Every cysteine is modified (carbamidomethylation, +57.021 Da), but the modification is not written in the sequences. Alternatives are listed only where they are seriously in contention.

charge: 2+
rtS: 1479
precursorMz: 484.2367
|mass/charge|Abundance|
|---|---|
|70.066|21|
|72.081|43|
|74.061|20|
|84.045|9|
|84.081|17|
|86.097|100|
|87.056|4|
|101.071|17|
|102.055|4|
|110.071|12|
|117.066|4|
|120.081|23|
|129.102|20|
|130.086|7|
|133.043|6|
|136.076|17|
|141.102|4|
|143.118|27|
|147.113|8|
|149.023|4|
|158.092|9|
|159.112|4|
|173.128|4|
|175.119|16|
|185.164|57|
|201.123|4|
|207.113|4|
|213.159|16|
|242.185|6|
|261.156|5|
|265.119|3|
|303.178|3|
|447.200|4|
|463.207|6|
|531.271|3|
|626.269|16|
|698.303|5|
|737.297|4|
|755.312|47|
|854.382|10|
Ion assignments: 72.081 imm(V) | 84.045 imm(E-H2O) | 86.097 imm(L/I) | 101.071 imm(Q) | 102.055 imm(E) | 133.043 imm(C(cam)) | 136.076 imm(Y) | 158.092 y(1)-NH3+ | 175.119 y(1)+ | 185.164 a(2)+ | 213.159 b(2)+ | 303.178 y(2)+ | 463.207 y(3)+ | 626.269 y(4)+ | 737.297 y(5)-H2O+ | 755.312 y(5)+ | 854.382 y(6)+
Possible identities:
* LVEYCQR | 99%
Modified residues: only the fixed ones; Monoisotopic mass: 966.4593 Da; Precursor error: -0.5 ppm; Explained intensity: 64%; Bond coverage: 6 of 6; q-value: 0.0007; Order taken from the database: none

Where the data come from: Sample conditions: material: liver. Digestion enzyme: trypsin. MS2 fragmentation method: HCD.